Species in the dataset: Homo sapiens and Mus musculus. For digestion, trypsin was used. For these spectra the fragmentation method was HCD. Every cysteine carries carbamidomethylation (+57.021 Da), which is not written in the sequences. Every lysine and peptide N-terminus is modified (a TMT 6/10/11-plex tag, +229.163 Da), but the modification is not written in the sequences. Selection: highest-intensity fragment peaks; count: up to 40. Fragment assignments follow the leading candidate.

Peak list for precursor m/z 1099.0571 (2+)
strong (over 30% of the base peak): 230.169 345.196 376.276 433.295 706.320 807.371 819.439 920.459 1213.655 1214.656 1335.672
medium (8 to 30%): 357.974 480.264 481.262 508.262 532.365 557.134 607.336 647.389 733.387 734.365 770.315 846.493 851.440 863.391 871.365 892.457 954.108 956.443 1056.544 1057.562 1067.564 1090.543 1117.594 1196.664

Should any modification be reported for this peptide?
Yes, the peptide has oxidation on M3.

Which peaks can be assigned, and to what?
376.28 = y1 | 433.30 = y2 | 532.37 = y3 | 647.39 = y4 | 819.44 = y6 | 1213.66 = y10 | 607.34 = y10^2 | 345.20 = b1 | 508.26 = b2 | 770.32 = b4 | 871.37 = b5 | 706.32 = b4-64 | 807.37 = b5-64 | 920.46 = b6-64 | 480.26 = a2 | 1090.54 = prec-17^2 | 230.17 = cleaved tag | 1214.66 = y10 13C

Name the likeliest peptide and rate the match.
{"DYM(ox)DTLPPTVGDDVGK": "high"}

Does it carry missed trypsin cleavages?
Zero missed sites.